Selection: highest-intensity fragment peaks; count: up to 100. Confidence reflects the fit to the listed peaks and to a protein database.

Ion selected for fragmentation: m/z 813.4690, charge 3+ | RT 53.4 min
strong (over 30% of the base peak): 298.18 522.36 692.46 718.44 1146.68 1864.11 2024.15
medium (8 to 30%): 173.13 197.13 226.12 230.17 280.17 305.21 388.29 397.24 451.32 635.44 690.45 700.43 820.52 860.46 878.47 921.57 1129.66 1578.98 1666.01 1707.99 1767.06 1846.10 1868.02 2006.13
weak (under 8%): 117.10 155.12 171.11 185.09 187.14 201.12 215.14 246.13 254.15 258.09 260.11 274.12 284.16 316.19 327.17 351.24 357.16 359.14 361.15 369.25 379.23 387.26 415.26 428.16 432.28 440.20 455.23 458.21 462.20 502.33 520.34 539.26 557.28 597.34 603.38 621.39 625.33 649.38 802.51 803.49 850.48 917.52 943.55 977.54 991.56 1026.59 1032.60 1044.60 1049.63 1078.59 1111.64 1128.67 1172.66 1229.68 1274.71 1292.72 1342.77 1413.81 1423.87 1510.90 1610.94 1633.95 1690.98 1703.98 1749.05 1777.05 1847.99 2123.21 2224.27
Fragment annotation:
y1 +K[TMTpro]	451.32
y2 +A	522.36
y3 +L	635.44
y4 +G	692.46
y5 +Q	820.52
y6 +T	921.57
y7 +Q	1049.63
y8 +P	1146.68
y9 +K[TMTpro]	1578.98
y10 +S	1666.01
y11 +T	1767.06
y12 +P	1864.11
y13 +C[Carbamidomethyl]	2024.15
y14 +V	2123.21
y15 +T	2224.27
b2 +LT	215.14
b3 +T	316.19
b4 +V	415.26
b9	1292.72
y5-NH3	803.49
y7-NH3	1032.60
y8-H2O	1128.67
y8-NH3	1129.66
y11-H2O	1749.05
y12-H2O	1846.10
y13-H2O	2006.13
b2-H2O	197.13
b3-H2O	298.18
b4-H2O	397.24
b5-H2O	557.28
b9-H2O	1274.71
a2	187.14
a4	387.26
internal GL	171.11
internal TV-CO	173.13
internal TV	201.12
internal PQ	226.12
internal C[Carbamidomethyl]P	258.09
internal VC[Carbamidomethyl]	260.11
internal PQT	327.17
internal VC[Carbamidomethyl]P	357.16
internal C[Carbamidomethyl]PT	359.14
internal TVC[Carbamidomethyl]	361.15
internal PQTQ	455.23
internal TVC[Carbamidomethyl]P	458.21
internal TTVC[Carbamidomethyl]	462.20
internal SK[TMTpro]-H2O	502.33
internal SK[TMTpro]	520.34
internal TSK[TMTpro]-H2O	603.38
internal TSK[TMTpro]	621.39
internal PQTQGL	625.33
internal PTSK[TMTpro]	718.44
internal PTSK[TMTpro]PQ	943.55
intact tag	305.21
Shortlist:
1. LTTVC[Carbamidomethyl]PTSK[TMTpro]PQTQGLAK[TMTpro] - near certain
PTMs: carbamidomethylation on C5, a TMTpro tag on K9 and a TMTpro tag on K17
Theoretical neutral mass: 2437.3860 Da
Precursor error: -0.3 ppm
Matched intensity: 72%
Bond coverage: 15 of 16
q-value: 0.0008
Taxon: Rattus norvegicus
Measured neutral mass: 2437.385 Da
Order taken from the database: L1-T2

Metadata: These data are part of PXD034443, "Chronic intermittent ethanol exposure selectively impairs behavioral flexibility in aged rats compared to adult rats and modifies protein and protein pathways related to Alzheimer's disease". The sample material stems from Rattus norvegicus. Experimental condition: material: hippocampus; time: young adult (8 weeks old at start); tmt mix: ethanol gavage and water gavage rats; fraction: 9. Peptides were produced with trypsin as the protease. The peptides were measured on Q Exactive HF.